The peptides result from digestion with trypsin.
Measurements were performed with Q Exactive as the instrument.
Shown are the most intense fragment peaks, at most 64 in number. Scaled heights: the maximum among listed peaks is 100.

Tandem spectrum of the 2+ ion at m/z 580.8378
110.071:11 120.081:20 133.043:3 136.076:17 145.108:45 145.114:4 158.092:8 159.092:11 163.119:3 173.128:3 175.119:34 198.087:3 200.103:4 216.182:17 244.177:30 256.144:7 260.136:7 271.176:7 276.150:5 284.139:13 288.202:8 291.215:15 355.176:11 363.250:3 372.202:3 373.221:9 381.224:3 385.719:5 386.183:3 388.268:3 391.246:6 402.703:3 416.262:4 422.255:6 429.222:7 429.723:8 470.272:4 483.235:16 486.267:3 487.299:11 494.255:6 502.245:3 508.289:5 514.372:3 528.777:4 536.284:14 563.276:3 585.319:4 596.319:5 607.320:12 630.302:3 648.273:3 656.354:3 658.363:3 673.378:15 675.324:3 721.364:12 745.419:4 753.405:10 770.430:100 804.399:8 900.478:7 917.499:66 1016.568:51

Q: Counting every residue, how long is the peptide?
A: 8 residues in total.

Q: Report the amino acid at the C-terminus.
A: Arginine, written R.

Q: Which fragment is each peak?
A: y1 +R = 175.119; y2 +I = 288.202; y3 +Q = 416.262; y4 +A = 487.299; y5 +W = 673.378; y6 +P = 770.430; y6(2+) = 385.719; y7 +F = 917.499; b1 +(+144.10)-V = 244.177; b2 +F = 391.246; b5 +PWA = 745.419; y1-17 = 158.092; y2-17 = 271.176; y4-17 = 470.272; y5-17 = 656.354; y6-17 = 753.405; y7-17 = 900.478; a1 = 216.182; a2 = 363.250; internal AQ = 200.103; internal PW-28 = 256.144; internal PW = 284.139; internal PWA = 355.176; internal WAQ = 386.183; internal PWAQ = 483.235; internal FPWA = 502.245; internal PWAQI = 596.319; immonium F = 120.081; immonium W = 159.092; tag ion = 145.108

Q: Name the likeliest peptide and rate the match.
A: (+144.10)-VFPWAQIR
Reliability: confident

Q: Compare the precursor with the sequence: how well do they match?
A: The calculated m/z equals 580.8385; accordingly, the error equals -1.2 ppm.

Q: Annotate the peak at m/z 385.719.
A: Ion: y6(2+). m/z: 385.719. Corresponds to the last 6 residues (PWAQIR), charge 2+.

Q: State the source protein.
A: Leucyl-cystinyl aminopeptidase (Lnpep, Q8C129), residues 160 to 167.